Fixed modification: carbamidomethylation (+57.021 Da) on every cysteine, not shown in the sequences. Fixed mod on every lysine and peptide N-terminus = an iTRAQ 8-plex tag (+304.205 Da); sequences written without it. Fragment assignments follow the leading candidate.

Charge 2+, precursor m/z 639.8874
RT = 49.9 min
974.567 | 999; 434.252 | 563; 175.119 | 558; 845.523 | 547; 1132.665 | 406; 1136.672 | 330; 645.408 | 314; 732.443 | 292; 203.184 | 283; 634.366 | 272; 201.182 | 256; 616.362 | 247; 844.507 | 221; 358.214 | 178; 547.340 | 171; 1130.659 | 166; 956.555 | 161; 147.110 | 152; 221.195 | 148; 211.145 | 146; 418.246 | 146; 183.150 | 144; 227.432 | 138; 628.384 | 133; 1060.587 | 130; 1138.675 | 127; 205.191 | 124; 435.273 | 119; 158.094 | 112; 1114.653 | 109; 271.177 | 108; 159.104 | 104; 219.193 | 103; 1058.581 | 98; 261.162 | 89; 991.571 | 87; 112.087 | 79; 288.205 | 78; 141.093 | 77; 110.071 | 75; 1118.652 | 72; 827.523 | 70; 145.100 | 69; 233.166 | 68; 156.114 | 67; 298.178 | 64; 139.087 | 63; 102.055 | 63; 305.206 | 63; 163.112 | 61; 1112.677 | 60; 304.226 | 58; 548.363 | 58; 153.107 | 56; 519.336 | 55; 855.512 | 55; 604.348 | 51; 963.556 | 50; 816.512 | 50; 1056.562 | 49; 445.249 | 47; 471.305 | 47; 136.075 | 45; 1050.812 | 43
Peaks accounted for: 175.119 y1+ +R, 288.205 y2+ +L, 435.273 y3+ +F, 548.363 y4+ +L, 645.408 y5+ +P, 732.443 y6+ +S, 845.523 y7+ +L, 434.252 b1+ +E, 547.340 b2+ +L, 634.366 b3+ +S, 844.507 b5+ +PL, 991.571 b6+ +F, 158.094 y1-NH3+, 271.177 y2-NH3+, 418.246 y3-NH3+, 628.384 y5-NH3+, 358.214 y6-NH3++, 827.523 y7-H2O+, 616.362 b3-H2O+, 519.336 a2+, 816.512 a5+, 183.150 PL-CO internal, 211.145 PL internal, 233.166 LF-CO internal, 261.162 LF internal, 298.178 LSP internal, 102.055 immonium E, 112.087 immonium R-NH3
Potential peptides:
1) ELSPLFLR: firm
Modifications: only the fixed ones
Chemical formula: C53[13C]7H99N14[15N]O15
Precursor mass error: -3.7 ppm
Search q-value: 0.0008
Neutral mass: 1277.760 Da
Order not fixed by the main ion series: none

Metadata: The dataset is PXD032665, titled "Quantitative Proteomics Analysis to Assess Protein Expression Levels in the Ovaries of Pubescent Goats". The sample comes from Capra hircus. Sample details: strain: Anhui white goat; material: ovary; itraq mix: prepubertal and pubertal ovaries. Protein digestion was performed with trypsin. Spectra from Q Exactive HF.